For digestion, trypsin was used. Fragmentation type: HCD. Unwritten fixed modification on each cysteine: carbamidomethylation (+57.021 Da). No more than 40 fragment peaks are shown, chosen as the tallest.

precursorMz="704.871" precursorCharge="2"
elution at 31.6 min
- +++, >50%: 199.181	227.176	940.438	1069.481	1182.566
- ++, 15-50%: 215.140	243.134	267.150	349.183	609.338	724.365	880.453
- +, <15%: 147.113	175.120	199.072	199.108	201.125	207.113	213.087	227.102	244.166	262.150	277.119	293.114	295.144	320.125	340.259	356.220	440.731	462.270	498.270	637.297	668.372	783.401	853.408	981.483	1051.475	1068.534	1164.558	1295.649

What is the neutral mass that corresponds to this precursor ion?
1407.727 Da, obtained as 2 × (m/z − 1.00728).

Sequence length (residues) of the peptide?
The peptide is 12 residues long.

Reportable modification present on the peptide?
The answer is no.

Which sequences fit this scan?
ILIESEDFISSR (prob. 0.99)

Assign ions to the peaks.
199.181 -> a2, 227.176 -> b2, 1069.481 -> y9, 1182.566 -> y10, 940.438 -> y8, 609.338 -> y5, 724.365 -> y6, 215.140 -> IE-CO internal, 243.134 -> IE internal, 349.183 -> y3, 1051.475 -> y9-H2O, 853.408 -> y7, 1295.649 -> y11, 462.270 -> y4, 175.120 -> y1, 340.259 -> b3, 201.125 -> IS internal, 356.220 -> LIE internal, 262.150 -> y2, 1164.558 -> y10-H2O

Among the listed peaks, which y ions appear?
y1, y2, y3, y4, y5, y6, y7, y8, y9, y10 and y11.

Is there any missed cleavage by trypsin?
Missed cleavages: none.

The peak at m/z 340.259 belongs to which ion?
m/z 340.259 is b3: the first 3 residues (ILI), charge 1+.